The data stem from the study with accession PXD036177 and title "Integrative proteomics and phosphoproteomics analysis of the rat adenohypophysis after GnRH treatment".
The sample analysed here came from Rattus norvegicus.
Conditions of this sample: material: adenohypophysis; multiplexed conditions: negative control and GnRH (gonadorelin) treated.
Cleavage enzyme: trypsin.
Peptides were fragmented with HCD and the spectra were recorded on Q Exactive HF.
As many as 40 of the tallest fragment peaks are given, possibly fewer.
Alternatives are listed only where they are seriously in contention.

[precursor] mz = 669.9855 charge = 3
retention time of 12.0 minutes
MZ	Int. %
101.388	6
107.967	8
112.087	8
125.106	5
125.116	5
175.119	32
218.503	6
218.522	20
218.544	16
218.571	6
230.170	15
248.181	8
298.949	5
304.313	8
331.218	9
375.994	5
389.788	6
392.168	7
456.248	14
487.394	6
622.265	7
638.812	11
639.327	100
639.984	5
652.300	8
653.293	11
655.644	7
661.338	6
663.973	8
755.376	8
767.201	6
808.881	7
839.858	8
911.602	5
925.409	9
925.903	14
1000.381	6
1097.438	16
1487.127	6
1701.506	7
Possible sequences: {"[+229.1629]-THTGERPFAC[+57.0215]TEC[+57.0215]GR": "99%"}
Molecular formula: C79[13C]4H131N26[15N]O27S2
Monoisotopic mass: 2006.9254 Da
Mass error: +4.6 ppm
Explained intensity: 30%
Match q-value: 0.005
Species: Rattus norvegicus
Measured neutral mass: 2006.935 Da
Stretches of unproven order: H2-E5, F8-C10, T11-E12, C13-G14
Identified fragments:
R-NH3 immonium 112.087
y1 175.119
intact tag 230.170
b1 331.218
y3 392.168
b6++ 456.248
y5 622.265
precursor-H2O+++ 663.973
b5 755.376
b12++ 808.881
y8 1000.381
y9 1097.438